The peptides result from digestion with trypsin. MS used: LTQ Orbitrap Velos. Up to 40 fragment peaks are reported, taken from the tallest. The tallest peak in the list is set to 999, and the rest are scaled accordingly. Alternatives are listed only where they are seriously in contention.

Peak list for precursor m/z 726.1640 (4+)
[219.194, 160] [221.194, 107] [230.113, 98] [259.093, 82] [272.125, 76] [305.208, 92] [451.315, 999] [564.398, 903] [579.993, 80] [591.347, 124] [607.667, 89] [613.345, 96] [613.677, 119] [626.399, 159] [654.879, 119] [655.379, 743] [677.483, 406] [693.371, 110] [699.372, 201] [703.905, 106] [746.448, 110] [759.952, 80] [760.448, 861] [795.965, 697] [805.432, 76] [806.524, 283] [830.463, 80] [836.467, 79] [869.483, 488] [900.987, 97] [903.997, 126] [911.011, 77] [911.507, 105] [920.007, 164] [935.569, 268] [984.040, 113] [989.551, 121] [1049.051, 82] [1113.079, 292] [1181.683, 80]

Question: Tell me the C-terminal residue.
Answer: Lysine (K)

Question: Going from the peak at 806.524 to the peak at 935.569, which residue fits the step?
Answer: The spacing comes out at 129.045. That corresponds to glutamate (E), residue mass 129.043.

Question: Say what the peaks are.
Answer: y1 (451.32) | y2 (564.40) | y3 (677.48) | y4 (806.52) | y5 (935.57) | b5 (1181.68) | b5 2+ (591.35) | b6 2+ (655.38) | b7 2+ (703.91) | b8 2+ (760.45) | b9 2+ (795.97) | b10 2+ (869.48) | b11 2+ (920.01) | b12 2+ (984.04) | b14 2+ (1113.08) | int TQ (230.11) | int EE (259.09)

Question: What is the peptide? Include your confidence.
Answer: [+304.2054]-IK[+304.2054]TDDQPIAM[+15.9949]TQEELLK[+304.2054] (near certain, 99%)

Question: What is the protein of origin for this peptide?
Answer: Ribosomal protein L46 N-terminal domain-containing protein (PTTT1_LOCUS40900, A0A8J9X747), residues 167 to 183.

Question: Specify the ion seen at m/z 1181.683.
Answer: m/z 1181.683 is assigned as b5, that is, the first 5 residues (IKTDD), charge 1+.

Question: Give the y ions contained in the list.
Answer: y1, y2, y3, y4 and y5.

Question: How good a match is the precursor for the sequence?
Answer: The m/z calculates to 726.1647, so the error is -1.0 ppm.